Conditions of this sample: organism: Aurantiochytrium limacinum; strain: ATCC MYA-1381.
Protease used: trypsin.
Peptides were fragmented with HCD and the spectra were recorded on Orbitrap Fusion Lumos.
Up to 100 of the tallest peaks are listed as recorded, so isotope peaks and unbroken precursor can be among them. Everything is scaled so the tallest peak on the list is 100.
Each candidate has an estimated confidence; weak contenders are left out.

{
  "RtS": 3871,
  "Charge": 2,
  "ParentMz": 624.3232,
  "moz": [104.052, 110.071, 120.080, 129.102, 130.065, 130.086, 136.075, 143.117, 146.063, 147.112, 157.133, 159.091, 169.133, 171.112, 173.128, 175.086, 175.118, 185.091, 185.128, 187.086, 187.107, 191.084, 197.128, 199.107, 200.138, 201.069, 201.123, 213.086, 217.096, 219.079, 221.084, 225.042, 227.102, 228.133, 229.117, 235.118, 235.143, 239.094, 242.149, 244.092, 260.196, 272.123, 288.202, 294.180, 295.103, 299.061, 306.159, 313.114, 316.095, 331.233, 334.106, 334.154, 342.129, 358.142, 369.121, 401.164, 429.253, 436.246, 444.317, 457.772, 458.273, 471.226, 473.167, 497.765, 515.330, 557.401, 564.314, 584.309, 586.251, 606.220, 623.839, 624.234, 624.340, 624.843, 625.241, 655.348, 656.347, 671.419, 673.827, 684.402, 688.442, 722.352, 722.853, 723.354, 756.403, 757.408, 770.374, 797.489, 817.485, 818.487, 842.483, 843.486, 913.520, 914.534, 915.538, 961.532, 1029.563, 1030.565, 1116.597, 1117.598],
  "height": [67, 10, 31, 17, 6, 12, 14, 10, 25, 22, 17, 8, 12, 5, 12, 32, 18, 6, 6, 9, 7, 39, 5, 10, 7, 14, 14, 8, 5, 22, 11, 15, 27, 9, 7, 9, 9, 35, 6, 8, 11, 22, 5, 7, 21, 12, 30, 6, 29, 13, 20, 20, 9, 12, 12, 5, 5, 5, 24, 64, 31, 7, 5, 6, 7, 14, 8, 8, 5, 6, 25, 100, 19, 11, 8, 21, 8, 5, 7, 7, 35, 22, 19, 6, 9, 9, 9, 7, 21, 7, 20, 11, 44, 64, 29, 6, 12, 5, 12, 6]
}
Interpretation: no confident match
Precursor neutral mass: 1246.632 Da